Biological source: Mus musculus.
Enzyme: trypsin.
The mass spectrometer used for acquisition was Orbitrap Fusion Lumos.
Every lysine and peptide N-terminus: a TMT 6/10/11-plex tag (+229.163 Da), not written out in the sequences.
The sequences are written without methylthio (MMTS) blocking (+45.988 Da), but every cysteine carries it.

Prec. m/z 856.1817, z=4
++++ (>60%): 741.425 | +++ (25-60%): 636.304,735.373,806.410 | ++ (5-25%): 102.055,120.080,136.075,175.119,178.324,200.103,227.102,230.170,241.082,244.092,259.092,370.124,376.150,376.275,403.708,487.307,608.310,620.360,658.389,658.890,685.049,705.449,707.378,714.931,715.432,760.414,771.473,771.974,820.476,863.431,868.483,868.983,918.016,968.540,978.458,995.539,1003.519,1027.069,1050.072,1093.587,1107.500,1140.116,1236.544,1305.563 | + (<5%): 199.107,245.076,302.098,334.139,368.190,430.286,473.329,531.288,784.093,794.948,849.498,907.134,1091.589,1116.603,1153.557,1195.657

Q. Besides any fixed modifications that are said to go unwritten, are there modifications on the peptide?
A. No modification to report.

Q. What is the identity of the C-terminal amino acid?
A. That is arginine (R).

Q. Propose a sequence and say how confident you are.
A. TVGCVAGDEESYTVFKDLFDPIIQDR - firm

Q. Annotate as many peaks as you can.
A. 175.119 -> y1+, 531.288 -> y4+, 741.425 -> y6+, 1003.519 -> y8+, 1116.603 -> y9+, 794.948 -> y11++, 868.483 -> y12++, 918.016 -> y13++, 968.540 -> y14++, 1050.072 -> y15++, 1093.587 -> y16++, 430.286 -> b2+, 487.307 -> b3+, 636.304 -> b4+, 735.373 -> b5+, 806.410 -> b6+, 863.431 -> b7+, 978.458 -> b8+, 1107.500 -> b9+, 1236.544 -> b10+, 1153.557 -> b17++, 1305.563 -> b11-H2O+, 608.310 -> a4+, 707.378 -> a5+, 241.082 -> internal-EE-H2O, 244.092 -> internal-QD, 245.076 -> internal-DE, 259.092 -> internal-EE, 302.098 -> internal-GDE, 620.360 -> internal-FKD, 705.449 -> internal-TVFK, 102.055 -> immonium E, 120.080 -> immonium F, 136.075 -> immonium Y, 230.170 -> intact tag, 868.983 -> y12++ isotope

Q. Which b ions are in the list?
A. b2, b3, b4, b5, b6, b7, b8, b9, b10 and b17.

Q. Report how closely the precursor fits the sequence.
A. The mass error is -0.3 ppm, as the calculated m/z is 856.1820.

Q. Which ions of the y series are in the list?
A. y1, y4, y6, y8, y9, y11, y12, y13, y14, y15 and y16.

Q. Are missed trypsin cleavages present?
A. Yes, 1; the enzyme did not cut after K16.